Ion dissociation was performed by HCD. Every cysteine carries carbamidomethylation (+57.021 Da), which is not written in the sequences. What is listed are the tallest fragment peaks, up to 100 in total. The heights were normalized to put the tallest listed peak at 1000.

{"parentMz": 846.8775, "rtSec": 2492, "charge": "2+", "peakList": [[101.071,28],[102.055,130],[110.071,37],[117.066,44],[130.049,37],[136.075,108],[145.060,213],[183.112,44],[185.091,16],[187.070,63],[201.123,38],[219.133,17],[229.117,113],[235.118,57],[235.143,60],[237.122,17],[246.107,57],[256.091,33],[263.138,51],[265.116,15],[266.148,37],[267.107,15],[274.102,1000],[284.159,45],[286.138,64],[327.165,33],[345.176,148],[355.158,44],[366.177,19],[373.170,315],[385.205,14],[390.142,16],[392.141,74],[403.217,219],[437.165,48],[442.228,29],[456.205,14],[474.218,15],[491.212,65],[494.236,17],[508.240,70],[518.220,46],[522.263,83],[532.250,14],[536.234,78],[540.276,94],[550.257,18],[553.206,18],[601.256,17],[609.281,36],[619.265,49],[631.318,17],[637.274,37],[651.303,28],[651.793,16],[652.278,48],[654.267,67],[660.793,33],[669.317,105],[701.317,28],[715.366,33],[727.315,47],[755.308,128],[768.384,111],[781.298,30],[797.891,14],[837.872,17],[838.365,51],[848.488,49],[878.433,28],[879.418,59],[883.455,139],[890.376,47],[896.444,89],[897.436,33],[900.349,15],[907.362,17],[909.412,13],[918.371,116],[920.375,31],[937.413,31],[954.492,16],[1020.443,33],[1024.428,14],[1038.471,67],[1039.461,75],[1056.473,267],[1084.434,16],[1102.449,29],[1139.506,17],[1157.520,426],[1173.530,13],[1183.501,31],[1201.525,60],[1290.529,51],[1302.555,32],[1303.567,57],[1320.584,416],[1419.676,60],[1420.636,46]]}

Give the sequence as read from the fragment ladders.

In neutral form, the 2+ precursor at m/z 846.8775 has a mass of 1691.740 Da.

Start at 19.018 (water plus a proton) and follow the y series from the C-terminus:
y2 219.133: +200.115 = a gap that may be L/I + S, or T + V (this step gives no order)
y4 403.217: +184.084 = a gap that may be P + S (this step gives no order)
y5 540.276: +137.059 = H
y6 669.317: +129.041 = E
y7 768.384: +99.067 = V
y8 896.444: +128.060 = Q
y9 1056.473: +160.029 = C(+57.02)
y10 1157.520: +101.047 = T
y11 1320.584: +163.064 = Y
From the end of the y ladder to the whole peptide (MH+): 372.16 = perhaps W + W

b ladder as read from the N-terminus, with a proton (1.007) as the base:
b2 145.060: +144.053 = a gap that may be G + S (this step gives no order)
b3 274.102: +129.042 = E
b4 373.170: +99.068 = V
b5 536.234: +163.064 = Y
b6 637.274: +101.040 = T
b? 1024.428: +387.154 = an open gap
b? 1290.529: +266.101 = a gap that may be E + H (this step gives no order)

These steps get as far as <gap 144.053>EVYTCQVEH<gap 184.084><gap 200.115>, leaving the gaps open.

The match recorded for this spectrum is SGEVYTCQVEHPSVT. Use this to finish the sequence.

144.053 = SG (calculated 144.053)
184.084 = PS (calculated 184.085)
200.115 = VT (calculated 200.116)
The peptide's calculated mass is 1691.746 Da.

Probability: 0.99
Fragment ions: imm Q (101.071), y1-H2O (102.055), imm H (110.071), a2 (117.066), imm Y (136.075), b2 (145.060), int. PS (185.091), int. GE (187.070), y2-H2O (201.123), y2 (219.133), int. EV (229.117), int. HP (235.118), int. VY-CO (235.143), int. YT-CO (237.122), a3 (246.107), b3-H2O (256.091), int. VY (263.138), int. YT (265.116), int. PSV-H2O (266.148), int. EH (267.107), b3 (274.102), int. PSV (284.159), int. GEV (286.138), a4 (345.176), b4-H2O (355.158), int. VEH (366.177), b4 (373.170), y4-H2O (385.205), int. TCQ (390.142), y4 (403.217), int. QVEH (494.236), a5 (508.240), b5-H2O (518.220), y5-H2O (522.263), b5 (536.234), y5 (540.276), int. YTCQ (553.206), a6 (609.281), b6-H2O (619.265), b6 (637.274), y6-H2O (651.303), y11-H2O^2 (651.793), y11-NH3^2 (652.278), y11^2 (660.793), y6 (669.317), y12-H2O^2 (701.317), y7 (768.384), precursor-H2O^2 (837.872), precursor-NH3^2 (838.365), y8-H2O (878.433), y8-NH3 (879.418), y8 (896.444), b8-H2O (907.362), b9 (1024.428), y9-H2O (1038.471), y9 (1056.473), y10-H2O (1139.506), y10 (1157.520), b11 (1290.529), y11-NH3 (1303.567), y11 (1320.584)